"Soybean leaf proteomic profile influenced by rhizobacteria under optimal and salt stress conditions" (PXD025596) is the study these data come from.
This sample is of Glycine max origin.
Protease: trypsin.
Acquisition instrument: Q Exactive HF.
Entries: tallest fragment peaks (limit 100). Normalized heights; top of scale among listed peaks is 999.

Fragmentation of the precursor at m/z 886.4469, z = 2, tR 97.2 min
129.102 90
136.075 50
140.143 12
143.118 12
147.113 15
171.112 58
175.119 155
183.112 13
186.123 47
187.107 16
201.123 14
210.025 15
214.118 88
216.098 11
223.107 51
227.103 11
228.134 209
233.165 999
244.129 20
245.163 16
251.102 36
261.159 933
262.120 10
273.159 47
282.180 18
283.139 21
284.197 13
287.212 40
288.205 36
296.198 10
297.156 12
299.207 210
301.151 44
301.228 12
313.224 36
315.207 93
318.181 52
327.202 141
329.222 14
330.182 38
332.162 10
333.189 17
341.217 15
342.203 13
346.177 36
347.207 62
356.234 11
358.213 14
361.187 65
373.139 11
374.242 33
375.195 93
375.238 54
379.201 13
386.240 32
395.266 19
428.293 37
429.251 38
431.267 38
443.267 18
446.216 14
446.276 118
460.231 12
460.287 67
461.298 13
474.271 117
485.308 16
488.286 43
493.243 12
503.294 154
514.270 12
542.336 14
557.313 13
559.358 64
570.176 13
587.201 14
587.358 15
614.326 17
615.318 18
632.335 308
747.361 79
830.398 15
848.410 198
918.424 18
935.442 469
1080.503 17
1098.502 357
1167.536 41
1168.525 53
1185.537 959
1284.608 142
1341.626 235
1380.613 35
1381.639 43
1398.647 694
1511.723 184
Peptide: LFIGGVSYSTDEQSLR [99%]
Mods: none
Monoisotopic mass: 1770.8788 Da
Backbone bonds with an ion: 14 of 15
Measured neutral mass: 1770.879 Da
Order not fixed by the main ion series: L1-F2
Assigned peaks: 136.075 [imm(Y)] | 143.118 [internal-IG-CO] | 171.112 [internal-IG] | 175.119 [y1] | 183.112 [internal-SL-H2O] | 187.107 [internal-VS] | 201.123 [internal-SL] | 214.118 [internal-GGV] | 216.098 [internal-QS] | 223.107 [internal-SY-CO] | 228.134 [internal-IGG] | 233.165 [a2] | 244.129 [internal-GVS] | 251.102 [internal-SY] | 261.159 [b2] | 288.205 [y2] | 301.151 [internal-GGVS] | 318.181 [internal-FIG] | 327.202 [internal-IGGV] | 356.234 [b3-H2O] | 374.242 [b3] | 375.238 [y3] | 431.267 [b4] | 488.286 [b5] | 503.294 [y4] | 559.358 [a6] | 587.358 [b6] | 614.326 [y5-H2O] | 632.335 [y5] | 747.361 [y6] | 830.398 [y7-H2O] | 848.410 [y7] | 918.424 [y8-NH3] | 935.442 [y8] | 1080.503 [y9-H2O] | 1098.502 [y9] | 1167.536 [y10-H2O] | 1185.537 [y10] | 1284.608 [y11] | 1341.626 [y12] | 1398.647 [y13] | 1511.723 [y14]